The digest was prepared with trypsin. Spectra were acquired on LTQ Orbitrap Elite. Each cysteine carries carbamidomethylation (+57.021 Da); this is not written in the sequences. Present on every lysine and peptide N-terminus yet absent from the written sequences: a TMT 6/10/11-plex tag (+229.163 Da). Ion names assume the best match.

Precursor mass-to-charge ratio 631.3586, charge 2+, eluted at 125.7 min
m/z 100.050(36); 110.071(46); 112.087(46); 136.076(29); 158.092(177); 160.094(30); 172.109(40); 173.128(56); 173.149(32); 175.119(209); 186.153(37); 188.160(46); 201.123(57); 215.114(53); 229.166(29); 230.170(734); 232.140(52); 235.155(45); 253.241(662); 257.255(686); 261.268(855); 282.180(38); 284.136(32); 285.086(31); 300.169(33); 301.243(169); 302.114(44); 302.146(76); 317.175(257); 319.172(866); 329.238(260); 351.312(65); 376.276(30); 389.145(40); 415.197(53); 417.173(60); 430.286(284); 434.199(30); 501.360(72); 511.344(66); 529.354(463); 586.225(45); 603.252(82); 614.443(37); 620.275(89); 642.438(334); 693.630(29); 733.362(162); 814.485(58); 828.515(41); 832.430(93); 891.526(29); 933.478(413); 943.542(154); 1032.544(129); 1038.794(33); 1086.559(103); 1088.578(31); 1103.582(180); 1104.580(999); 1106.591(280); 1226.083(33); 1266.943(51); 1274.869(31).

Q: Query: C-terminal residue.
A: Arginine, R.

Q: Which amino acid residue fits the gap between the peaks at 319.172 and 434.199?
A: It works out to 115.027, which fits aspartate (D) (residue mass 115.027).

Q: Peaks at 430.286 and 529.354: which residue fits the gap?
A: Peak-to-peak difference 99.068; matches valine (V), residue mass 99.068.

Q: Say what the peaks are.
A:
y1	175.119
y2	232.140
y3	319.172
y4	434.199
y5	620.275
y6	733.362
y7	832.430
y8	933.478
b1	329.238
b2	430.286
b3	529.354
b4	642.438
b5	828.515
b6	943.542
y1-NH3	158.092
y2-NH3	215.114
y3-NH3	302.146
y4-NH3	417.173
y5-NH3	603.252
b3-H2O	511.344
a1	301.243
a3	501.360
a4	614.443
int(TV-CO)	173.128
int(TV)	201.123
int(IW)	300.169
int(WD)	302.114
int(WDS)	389.145
int(IWD)	415.197
Imm-R-NH3	112.087
whole tag	230.170

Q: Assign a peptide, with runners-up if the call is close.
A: VTVIWDSGR
Conf.: 99%

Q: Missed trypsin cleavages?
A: No missed sites.

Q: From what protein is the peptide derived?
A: Poly [ADP-ribose] polymerase (MGAL_10B083871, A0A8B6CDI4), residues 52 to 60; it is shared, with other genes numbering 1.

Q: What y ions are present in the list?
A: y1, y2, y3, y4, y5, y6, y7 and y8.